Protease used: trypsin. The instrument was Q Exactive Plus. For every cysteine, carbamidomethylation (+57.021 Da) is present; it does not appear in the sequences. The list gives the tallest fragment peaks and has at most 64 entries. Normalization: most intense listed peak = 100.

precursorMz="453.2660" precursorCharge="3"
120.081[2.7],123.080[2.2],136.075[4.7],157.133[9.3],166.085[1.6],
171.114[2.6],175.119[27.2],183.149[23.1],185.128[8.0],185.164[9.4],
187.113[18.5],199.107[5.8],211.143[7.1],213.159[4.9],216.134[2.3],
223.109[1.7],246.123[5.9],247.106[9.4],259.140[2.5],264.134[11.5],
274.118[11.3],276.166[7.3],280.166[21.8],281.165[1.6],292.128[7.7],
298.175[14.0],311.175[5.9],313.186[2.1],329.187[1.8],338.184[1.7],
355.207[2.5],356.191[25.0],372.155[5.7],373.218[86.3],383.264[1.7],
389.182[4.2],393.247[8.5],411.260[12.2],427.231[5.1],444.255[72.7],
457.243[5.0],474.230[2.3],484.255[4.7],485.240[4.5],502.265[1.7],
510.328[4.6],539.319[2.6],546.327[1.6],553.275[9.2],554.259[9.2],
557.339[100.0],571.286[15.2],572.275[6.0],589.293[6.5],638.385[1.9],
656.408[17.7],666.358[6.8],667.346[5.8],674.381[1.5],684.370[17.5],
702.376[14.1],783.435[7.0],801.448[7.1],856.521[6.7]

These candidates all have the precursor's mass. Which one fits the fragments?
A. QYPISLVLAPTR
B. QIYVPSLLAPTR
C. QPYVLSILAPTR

Answer: A
The b and y ion matches total 14 for A, 7 for B and 8 for C.

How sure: 99%
Interpreted peaks: 175.119 -> y_1 +R; 276.166 -> y_2 +T; 373.218 -> y_3 +P; 187.113 -> y_3^2; 444.255 -> y_4 +A; 557.339 -> y_5 +L; 656.408 -> y_6 +V; 856.521 -> y_8 +SL; 292.128 -> b_2 +QY; 389.182 -> b_3 +P; 502.265 -> b_4 +I; 589.293 -> b_5 +S; 702.376 -> b_6 +L; 801.448 -> b_7 +V; 259.140 -> y_2-17; 355.207 -> y_3-18; 356.191 -> y_3-17; 427.231 -> y_4-17; 274.118 -> b_2-18; 372.155 -> b_3-17; 484.255 -> b_4-18; 485.240 -> b_4-17; 571.286 -> b_5-18; 572.275 -> b_5-17; 684.370 -> b_6-18; 783.435 -> b_7-18; 264.134 -> a_2; 674.381 -> a_6; 157.133 -> LA-28 internal; 171.114 -> PT-28 internal; 183.149 -> PI-28 internal; 185.128 -> LA internal; 185.164 -> LV-28 internal; 199.107 -> PT internal; 211.143 -> PI internal; 213.159 -> LV internal; 280.166 -> PIS-18 internal; 298.175 -> PIS internal; 411.260 -> PISL internal; 510.328 -> PISLV internal; 136.075 -> Imm-Y